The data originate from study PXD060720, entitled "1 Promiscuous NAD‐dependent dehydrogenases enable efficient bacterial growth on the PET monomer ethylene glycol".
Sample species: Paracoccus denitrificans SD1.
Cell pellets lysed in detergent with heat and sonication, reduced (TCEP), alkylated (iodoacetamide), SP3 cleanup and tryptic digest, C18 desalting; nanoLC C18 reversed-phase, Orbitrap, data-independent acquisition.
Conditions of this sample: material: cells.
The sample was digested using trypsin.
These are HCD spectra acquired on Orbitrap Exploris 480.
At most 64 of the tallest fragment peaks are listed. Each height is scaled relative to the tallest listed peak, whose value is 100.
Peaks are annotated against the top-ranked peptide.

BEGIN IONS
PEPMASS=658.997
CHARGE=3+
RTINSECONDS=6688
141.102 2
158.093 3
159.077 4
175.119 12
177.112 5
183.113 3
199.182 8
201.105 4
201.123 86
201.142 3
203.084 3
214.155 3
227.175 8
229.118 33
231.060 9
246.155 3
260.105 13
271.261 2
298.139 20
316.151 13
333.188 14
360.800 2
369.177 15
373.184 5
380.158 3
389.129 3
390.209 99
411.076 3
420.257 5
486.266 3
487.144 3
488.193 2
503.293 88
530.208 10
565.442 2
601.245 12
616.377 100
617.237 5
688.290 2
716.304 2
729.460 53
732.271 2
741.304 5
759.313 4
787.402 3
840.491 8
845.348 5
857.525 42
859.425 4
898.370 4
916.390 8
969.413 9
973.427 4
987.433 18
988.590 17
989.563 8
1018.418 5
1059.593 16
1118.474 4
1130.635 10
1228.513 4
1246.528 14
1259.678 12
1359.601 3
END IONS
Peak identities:
* 158.093 = y1-NH3+
* 159.077 = internal SA
* 175.119 = y1+
* 199.182 = internal II-CO
* 201.123 = a2+
* 203.084 = internal AM
* 227.175 = internal II
* 229.118 = b2+
* 231.060 = internal N[+0.9840]D
* 246.155 = y2+
* 260.105 = internal MQ
* 298.139 = b3-H2O+
* 316.151 = b3+
* 333.188 = y3+
* 369.177 = b4-H2O+
* 373.184 = y4-NH3+
* 389.129 = internal SAN[+0.9840]D
* 390.209 = y4+
* 420.257 = y8-H2O++
* 486.266 = y5-NH3+
* 503.293 = y5+
* 616.377 = y6+
* 617.237 = b6+
* 716.304 = b7+
* 729.460 = y7+
* 840.491 = y8-NH3+
* 845.348 = b8+
* 857.525 = y8+
* 898.370 = b9-H2O+
* 916.390 = b9+
* 969.413 = b10-H2O+
* 987.433 = b10+
* 1059.593 = y10+
* 1118.474 = b11+
* 1130.635 = y11+
* 1228.513 = b12-H2O+
* 1246.528 = b12+
* 1259.678 = y12+
* 1359.601 = b13+
Peptide call: DLSAN[+0.9840]DVEAAMQIILGSAR
Confidence: 0.95
Molecular formula: C82H139N23O31S; Calculated monoisotopic mass: 1973.9728 Da; Share of listed intensity explained: 87%; Backbone bonds with an ion: 15 of 18; Source protein: Large ribosomal subunit protein uL11 (rplK, A1B011); Protein positions: 124-142; Species: Paracoccus denitrificans; Residues the ladder does not order: D1-L2, A4-D6